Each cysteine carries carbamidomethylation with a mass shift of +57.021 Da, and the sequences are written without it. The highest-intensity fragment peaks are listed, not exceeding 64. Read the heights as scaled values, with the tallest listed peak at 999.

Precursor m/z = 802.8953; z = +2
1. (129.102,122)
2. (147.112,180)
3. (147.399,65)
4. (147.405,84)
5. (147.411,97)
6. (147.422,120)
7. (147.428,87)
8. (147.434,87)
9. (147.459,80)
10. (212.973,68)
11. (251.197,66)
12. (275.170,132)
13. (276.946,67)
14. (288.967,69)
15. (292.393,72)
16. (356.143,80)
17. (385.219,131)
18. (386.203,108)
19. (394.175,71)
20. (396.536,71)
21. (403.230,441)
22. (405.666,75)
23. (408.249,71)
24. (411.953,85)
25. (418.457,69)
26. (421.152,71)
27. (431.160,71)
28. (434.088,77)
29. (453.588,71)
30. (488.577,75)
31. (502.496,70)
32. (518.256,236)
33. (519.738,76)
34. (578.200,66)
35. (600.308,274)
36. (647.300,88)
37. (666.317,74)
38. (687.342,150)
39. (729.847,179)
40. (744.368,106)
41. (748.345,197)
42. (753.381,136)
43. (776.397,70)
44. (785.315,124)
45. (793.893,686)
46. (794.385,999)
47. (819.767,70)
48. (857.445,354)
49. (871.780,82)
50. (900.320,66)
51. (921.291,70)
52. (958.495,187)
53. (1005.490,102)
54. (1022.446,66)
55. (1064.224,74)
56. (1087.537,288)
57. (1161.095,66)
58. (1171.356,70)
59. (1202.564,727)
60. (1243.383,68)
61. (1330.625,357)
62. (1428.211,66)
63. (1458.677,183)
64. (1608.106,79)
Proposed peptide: RESQVSGLTEDQQK (confidence 99%)
Molecular formula: C64H109N21O27
Theoretical neutral mass: 1603.7802 Da
Mass error: -2.6 ppm
Neutral mass: 1603.776 Da
Order not fixed by the main ion series: R1-V5
Labelled peaks: y1-H2O 129.102, y1 147.112, y2 275.170, y3-H2O 385.219, y3-NH3 386.203, y3 403.230, y4 518.256, b5 600.308, y5 647.300, b6 687.342, b13^2+ 729.847, b7 744.368, y6 748.345, p-H2O^2+ 793.893, p-NH3^2+ 794.385, b8 857.445, b9 958.495, y9 1005.490, b10 1087.537, b11 1202.564, b12 1330.625, b13 1458.677

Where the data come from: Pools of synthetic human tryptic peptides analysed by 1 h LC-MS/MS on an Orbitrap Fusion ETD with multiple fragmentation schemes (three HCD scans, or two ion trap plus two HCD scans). Recorded for this sample: run type: standard. Note that fragmentation was by HCD. Origin: chemical peptide synthesis.